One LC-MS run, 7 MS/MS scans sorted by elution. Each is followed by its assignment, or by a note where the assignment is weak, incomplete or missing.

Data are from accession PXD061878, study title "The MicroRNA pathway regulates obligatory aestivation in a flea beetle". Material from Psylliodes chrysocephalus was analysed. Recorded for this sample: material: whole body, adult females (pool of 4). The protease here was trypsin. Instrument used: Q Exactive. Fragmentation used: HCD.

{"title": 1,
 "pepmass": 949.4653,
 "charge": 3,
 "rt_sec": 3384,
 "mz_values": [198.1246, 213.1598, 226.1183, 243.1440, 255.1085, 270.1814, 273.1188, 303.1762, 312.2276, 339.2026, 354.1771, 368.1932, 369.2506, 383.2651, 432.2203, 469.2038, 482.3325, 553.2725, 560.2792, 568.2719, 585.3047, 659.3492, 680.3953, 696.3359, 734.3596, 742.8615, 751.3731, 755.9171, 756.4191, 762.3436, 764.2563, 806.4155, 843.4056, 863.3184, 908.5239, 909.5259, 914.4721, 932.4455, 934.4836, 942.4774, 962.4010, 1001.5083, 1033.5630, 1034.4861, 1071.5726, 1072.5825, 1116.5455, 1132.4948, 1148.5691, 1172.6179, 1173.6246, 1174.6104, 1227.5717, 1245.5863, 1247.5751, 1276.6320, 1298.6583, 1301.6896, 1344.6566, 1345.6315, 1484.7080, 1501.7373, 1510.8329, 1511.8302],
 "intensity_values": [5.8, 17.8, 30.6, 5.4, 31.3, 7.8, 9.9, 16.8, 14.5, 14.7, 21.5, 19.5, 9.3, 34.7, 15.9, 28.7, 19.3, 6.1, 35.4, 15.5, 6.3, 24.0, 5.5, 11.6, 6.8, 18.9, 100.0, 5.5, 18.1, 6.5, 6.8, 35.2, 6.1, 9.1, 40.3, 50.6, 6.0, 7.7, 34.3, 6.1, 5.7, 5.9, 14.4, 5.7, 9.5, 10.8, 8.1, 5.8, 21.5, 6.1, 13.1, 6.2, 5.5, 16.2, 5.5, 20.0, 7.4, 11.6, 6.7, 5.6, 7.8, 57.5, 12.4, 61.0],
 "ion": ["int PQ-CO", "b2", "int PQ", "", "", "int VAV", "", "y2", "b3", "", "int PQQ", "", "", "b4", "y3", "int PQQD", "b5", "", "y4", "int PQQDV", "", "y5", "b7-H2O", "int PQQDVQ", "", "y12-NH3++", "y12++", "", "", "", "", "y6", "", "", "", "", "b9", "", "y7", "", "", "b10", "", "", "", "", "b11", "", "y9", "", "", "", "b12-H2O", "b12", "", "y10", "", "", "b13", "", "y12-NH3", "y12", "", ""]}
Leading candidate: VIVAVSETDSDEVPQQDVQFVQEQR selected as M+1 - very strong, 99%
Monoisotopic mass: 2844.3777 Da; Backbone bonds with an ion: 17 of 24

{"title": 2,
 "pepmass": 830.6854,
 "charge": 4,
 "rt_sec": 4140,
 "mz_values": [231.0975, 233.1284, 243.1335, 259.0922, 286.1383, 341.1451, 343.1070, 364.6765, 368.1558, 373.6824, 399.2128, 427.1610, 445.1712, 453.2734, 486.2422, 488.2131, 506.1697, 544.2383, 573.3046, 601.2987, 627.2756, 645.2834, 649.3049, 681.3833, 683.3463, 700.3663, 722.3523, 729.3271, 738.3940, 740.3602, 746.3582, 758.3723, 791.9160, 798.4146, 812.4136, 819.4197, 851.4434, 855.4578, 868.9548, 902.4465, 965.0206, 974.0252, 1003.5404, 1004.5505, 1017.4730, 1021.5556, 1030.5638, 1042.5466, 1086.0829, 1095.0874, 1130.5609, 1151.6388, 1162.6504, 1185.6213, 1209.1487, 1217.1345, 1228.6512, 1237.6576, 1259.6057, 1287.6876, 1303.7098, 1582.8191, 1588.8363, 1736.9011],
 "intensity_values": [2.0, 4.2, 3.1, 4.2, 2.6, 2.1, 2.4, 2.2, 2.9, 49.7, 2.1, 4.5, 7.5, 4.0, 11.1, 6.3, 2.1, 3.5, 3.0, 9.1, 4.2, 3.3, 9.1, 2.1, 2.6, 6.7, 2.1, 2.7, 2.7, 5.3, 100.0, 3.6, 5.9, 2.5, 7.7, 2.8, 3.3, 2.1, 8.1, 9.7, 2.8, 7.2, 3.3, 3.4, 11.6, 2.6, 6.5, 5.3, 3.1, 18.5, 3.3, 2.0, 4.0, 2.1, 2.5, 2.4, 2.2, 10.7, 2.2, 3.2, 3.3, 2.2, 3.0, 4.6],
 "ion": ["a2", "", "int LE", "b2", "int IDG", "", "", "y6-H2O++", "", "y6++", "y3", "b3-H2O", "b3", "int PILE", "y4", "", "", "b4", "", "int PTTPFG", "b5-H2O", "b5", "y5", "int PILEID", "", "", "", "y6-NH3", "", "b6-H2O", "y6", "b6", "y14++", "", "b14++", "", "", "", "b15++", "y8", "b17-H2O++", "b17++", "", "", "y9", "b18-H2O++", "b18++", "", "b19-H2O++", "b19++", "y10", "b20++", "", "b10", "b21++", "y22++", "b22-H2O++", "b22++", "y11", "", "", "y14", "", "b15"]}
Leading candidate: EEWVTLKPTTPFGHLPILEIDGVPYSHSR selected as M+1 - very strong, 99%
Monoisotopic mass: 3317.7085 Da; Backbone bonds with an ion: 19 of 28

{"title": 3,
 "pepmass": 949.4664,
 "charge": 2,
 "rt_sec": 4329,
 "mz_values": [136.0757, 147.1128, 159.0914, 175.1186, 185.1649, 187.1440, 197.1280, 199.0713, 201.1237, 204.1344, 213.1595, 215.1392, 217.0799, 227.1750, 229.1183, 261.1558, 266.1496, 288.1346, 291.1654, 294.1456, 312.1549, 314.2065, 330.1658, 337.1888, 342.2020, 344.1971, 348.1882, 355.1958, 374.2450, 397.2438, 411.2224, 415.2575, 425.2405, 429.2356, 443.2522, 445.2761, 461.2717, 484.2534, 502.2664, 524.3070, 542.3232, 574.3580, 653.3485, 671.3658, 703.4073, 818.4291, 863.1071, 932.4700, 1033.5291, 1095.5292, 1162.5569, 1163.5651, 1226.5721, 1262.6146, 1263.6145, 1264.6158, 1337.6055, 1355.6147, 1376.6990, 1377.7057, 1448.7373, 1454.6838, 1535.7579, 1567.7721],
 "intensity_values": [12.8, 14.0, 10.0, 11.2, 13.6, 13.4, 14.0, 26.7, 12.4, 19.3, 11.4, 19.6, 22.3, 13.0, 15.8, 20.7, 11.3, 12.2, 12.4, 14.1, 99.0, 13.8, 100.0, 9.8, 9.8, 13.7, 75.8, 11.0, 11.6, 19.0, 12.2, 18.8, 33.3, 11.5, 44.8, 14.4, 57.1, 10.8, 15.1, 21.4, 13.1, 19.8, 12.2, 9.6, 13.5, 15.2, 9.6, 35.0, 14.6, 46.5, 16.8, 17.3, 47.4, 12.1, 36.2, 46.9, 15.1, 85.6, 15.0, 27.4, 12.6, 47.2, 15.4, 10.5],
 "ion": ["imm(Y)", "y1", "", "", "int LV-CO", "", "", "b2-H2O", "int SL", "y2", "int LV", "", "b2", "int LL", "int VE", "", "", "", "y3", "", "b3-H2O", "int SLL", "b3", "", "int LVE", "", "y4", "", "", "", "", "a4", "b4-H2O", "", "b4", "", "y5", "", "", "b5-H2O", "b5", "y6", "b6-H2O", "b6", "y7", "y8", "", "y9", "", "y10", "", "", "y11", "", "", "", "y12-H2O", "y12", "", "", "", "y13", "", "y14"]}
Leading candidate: ESLLVEMYNDEIIGSGK selected as M+1 - very strong, 99%
Monoisotopic mass: 1895.9186 Da; Backbone bonds with an ion: 15 of 16

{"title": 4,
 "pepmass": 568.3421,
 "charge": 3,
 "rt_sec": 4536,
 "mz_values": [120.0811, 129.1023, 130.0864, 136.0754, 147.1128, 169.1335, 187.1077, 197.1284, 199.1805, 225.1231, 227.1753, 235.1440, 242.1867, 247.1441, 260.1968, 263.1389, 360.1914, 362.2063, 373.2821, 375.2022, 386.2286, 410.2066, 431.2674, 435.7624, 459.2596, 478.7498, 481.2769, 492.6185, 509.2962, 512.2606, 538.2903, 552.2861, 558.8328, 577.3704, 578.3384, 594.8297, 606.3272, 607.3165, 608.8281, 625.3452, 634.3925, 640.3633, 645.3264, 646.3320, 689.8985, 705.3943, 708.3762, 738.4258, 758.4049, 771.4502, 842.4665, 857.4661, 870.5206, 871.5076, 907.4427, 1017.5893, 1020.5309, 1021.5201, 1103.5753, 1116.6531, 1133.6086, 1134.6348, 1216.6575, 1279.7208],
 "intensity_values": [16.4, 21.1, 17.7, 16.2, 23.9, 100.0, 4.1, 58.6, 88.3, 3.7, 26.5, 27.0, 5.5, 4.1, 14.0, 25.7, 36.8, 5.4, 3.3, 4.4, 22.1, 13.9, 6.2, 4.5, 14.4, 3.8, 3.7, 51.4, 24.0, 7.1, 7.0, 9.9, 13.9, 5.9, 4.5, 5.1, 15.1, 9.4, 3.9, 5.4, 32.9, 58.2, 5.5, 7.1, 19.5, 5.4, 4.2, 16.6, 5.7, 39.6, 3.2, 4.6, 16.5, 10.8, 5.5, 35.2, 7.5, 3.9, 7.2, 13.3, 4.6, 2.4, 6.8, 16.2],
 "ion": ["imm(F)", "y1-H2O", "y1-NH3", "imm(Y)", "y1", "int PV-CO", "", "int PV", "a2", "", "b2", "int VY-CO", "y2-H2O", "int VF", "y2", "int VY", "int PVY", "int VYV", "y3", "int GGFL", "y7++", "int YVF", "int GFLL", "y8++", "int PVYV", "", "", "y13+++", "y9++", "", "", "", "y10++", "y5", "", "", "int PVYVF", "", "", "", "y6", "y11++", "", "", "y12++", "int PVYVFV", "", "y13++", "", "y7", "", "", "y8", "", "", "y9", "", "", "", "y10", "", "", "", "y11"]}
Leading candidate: LLPVYVFVHGGFLLK selected as M+1 - very strong, 99%
Monoisotopic mass: 1701.0018 Da; Backbone bonds with an ion: 12 of 14

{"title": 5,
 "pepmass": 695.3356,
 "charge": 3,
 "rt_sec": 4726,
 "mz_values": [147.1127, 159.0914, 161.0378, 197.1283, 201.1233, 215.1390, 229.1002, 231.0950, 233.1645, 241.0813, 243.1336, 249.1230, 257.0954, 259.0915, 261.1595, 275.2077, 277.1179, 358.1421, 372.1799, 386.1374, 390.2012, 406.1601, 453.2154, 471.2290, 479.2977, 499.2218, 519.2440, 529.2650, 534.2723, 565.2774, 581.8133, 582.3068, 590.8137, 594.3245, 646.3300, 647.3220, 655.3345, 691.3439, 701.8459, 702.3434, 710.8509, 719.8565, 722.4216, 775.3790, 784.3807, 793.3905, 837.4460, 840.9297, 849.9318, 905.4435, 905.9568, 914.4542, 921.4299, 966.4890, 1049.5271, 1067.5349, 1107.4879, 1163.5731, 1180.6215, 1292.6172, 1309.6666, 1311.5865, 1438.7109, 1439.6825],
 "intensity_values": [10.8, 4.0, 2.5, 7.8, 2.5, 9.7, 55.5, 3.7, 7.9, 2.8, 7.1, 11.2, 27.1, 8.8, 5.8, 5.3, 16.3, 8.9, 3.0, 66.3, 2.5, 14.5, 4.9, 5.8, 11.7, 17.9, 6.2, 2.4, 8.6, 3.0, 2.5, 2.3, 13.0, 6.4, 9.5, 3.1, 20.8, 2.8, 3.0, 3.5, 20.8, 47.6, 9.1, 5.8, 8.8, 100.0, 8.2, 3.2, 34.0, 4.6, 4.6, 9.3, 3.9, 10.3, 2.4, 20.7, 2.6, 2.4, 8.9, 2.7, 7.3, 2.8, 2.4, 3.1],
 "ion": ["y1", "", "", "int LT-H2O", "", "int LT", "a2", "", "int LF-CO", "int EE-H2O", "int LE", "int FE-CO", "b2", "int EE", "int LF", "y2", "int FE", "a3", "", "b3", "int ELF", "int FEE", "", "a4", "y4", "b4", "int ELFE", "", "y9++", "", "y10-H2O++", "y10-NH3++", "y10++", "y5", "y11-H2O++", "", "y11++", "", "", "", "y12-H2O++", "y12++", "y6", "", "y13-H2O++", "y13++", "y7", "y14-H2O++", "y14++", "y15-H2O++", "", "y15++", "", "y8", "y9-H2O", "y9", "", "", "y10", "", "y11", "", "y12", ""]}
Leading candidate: C[Pyro-carbamidomethyl]LELFEELTEDKDGFKK - moderate, 75%

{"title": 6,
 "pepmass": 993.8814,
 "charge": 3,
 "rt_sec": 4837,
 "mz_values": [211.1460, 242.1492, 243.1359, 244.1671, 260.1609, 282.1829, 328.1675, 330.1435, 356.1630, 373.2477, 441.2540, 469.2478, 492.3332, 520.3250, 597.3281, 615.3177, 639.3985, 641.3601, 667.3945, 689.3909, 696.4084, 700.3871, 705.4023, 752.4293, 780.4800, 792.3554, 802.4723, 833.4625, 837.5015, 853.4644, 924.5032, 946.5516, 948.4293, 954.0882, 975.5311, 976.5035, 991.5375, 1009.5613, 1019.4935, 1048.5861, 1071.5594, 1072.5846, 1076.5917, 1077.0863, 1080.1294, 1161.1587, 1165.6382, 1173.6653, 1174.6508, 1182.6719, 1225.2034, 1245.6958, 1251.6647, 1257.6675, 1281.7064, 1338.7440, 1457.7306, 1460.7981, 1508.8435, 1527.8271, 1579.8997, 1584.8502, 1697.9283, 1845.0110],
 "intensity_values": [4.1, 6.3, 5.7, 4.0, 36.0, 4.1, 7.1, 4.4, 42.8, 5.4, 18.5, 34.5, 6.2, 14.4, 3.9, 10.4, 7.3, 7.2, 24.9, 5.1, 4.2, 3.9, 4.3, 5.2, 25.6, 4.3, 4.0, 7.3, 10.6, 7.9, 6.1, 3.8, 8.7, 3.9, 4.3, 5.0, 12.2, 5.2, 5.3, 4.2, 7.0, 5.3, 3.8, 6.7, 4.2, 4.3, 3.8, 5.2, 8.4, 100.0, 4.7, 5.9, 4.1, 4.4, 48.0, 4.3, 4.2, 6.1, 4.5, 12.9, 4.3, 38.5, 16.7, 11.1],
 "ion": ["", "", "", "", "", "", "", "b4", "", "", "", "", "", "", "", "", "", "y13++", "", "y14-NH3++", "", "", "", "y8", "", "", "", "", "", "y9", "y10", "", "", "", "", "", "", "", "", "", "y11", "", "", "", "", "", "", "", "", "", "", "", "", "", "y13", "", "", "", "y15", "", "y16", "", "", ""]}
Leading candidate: NGGTTVSGTLIVANLANIPIFATGGIGGVHR selected as M+2 - moderate, 80%; NGGTTVSGTLIVAN[Deamidated]LANIPIFATGGIGGVHR selected as M+1 - very weak, 5%
Either deamidation, or the instrument picked a heavier isotope.

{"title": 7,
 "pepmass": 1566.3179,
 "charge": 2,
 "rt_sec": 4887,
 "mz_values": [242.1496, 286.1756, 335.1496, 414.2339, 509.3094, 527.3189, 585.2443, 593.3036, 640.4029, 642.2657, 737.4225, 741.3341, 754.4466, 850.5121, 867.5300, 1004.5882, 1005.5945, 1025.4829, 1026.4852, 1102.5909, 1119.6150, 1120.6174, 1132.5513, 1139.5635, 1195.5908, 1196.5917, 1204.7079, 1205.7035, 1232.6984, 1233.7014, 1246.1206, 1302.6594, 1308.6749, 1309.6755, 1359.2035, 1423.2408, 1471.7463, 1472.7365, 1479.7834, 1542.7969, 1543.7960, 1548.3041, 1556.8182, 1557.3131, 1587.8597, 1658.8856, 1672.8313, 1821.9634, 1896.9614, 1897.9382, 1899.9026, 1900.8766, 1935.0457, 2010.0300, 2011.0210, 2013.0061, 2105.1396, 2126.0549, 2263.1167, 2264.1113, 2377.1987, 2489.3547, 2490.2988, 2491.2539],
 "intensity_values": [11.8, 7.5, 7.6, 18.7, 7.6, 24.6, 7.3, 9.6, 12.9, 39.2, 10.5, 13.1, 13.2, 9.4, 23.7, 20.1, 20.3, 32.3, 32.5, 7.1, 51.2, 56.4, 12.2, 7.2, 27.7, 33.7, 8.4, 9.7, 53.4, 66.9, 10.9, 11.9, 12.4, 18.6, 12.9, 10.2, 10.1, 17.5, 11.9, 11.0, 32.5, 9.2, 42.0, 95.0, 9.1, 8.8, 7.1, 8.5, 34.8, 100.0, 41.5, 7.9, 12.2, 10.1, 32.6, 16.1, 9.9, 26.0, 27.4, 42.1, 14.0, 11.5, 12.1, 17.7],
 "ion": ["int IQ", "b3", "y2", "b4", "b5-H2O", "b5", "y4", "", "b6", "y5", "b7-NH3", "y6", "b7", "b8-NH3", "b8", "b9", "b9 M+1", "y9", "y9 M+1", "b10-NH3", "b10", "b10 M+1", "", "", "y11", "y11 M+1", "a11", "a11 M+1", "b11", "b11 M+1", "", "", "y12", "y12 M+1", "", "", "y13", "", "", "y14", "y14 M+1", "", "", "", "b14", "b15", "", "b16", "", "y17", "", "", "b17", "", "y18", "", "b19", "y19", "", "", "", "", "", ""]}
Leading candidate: TAIQLLNLHDLPQ[Deamidated]EAYLGIGNLVGSYC[Carbamidomethyl]R selected as M+2 - strong, 90%
Monoisotopic mass: 3128.5965 Da; Backbone bonds with an ion: 18 of 27